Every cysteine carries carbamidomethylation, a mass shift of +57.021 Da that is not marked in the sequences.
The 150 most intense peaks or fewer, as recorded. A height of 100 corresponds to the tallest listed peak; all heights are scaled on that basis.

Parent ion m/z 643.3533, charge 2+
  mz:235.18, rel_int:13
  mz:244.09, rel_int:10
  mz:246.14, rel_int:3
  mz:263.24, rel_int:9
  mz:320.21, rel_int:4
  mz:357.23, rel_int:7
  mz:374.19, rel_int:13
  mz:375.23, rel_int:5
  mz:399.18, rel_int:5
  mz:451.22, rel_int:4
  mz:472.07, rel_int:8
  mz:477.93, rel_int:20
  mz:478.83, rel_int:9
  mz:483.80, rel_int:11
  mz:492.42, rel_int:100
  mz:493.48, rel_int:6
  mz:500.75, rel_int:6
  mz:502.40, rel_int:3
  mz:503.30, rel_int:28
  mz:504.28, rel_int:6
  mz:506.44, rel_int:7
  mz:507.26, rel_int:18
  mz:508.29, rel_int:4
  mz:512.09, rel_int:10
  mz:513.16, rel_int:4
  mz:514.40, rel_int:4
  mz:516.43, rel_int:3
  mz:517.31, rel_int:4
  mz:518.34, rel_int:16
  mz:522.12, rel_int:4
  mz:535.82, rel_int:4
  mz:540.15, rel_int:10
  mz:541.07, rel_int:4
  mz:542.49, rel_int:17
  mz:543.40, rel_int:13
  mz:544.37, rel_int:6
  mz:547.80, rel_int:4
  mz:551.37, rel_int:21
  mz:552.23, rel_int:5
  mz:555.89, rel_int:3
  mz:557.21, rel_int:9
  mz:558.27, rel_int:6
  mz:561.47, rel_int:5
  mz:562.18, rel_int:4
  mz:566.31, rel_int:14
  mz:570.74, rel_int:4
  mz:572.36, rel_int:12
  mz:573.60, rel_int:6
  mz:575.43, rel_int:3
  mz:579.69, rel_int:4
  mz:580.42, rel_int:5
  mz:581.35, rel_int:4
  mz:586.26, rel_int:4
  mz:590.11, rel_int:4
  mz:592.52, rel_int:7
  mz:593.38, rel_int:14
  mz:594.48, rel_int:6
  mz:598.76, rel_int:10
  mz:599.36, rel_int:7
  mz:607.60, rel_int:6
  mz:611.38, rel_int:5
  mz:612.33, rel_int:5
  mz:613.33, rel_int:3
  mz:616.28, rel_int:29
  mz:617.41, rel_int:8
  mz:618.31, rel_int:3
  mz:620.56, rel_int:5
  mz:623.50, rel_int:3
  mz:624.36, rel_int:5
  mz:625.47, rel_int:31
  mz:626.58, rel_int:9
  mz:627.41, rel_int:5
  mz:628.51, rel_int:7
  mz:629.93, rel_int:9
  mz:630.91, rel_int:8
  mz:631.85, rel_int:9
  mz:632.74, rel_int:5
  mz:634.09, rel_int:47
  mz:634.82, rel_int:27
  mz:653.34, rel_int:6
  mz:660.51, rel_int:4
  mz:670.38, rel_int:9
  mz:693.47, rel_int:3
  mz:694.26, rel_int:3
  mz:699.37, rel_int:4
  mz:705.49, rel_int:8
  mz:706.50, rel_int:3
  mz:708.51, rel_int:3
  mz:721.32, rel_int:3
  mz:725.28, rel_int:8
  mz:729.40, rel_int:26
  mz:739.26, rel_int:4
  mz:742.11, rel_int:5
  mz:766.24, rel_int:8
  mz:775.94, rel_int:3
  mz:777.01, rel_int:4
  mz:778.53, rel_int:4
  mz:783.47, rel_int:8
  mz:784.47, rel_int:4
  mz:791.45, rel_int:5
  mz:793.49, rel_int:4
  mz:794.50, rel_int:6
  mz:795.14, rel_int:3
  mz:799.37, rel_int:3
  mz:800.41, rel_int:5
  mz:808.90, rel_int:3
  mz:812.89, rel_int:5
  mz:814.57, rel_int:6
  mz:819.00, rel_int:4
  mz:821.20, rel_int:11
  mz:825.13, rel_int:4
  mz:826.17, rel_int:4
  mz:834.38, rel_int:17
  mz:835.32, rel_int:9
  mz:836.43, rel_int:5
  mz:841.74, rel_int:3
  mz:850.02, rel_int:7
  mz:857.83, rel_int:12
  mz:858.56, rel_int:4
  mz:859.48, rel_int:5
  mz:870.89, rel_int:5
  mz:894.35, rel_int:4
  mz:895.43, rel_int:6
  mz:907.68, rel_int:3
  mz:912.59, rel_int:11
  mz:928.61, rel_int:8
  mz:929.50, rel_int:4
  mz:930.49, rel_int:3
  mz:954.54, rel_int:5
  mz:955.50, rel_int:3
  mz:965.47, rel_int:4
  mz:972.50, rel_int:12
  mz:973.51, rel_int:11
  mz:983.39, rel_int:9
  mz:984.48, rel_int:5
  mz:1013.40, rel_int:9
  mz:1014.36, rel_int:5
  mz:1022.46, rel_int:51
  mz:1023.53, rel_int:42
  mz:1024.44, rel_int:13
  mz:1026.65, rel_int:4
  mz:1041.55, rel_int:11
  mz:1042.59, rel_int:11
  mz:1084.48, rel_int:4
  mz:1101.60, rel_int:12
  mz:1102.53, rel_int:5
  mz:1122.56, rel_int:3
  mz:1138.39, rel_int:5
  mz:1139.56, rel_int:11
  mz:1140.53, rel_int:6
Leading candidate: ALENEILENIK, probability 99%
PTMs: none
Monoisotopic mass: 1284.6925 Da
Error: -0.4 ppm
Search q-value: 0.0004
Protein: Sucrose synthase (KP509_33G005600, A0A8T2QN10)
Residues: 310-320
Protein's organism: Ceratopteris richardii
Peak identities: y3 = 374.19, y4 = 503.30, y5 = 616.28, y6 = 729.40, y7 = 858.56, y8 = 972.50, y9 = 1101.60, y9^2 = 551.37, b5 = 557.21, b6 = 670.38, b7 = 783.47, b10 = 1139.56, y9-NH3 = 1084.48, b5-NH3 = 540.15, b8-NH3 = 895.43, b10-NH3 = 1122.56, precursor-H2O^2 = 634.09, y4 iso1 = 504.28, b5-NH3 iso1 = 541.07, y5 iso1 = 617.41, b7 iso1 = 784.47, y9 iso1 = 1102.53, b10 iso1 = 1140.53

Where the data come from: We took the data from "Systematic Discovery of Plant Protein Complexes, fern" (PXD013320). Taxonomy: Ceratopteris richardii. Sample conditions: run type: fraction series; material: frond extract; extract: native extract, size exclusion chromatography. The proteins were cleaved with trypsin. The instrument in this experiment was Orbitrap Fusion. Fragment masses are of low resolution, good to about 0.5 m/z.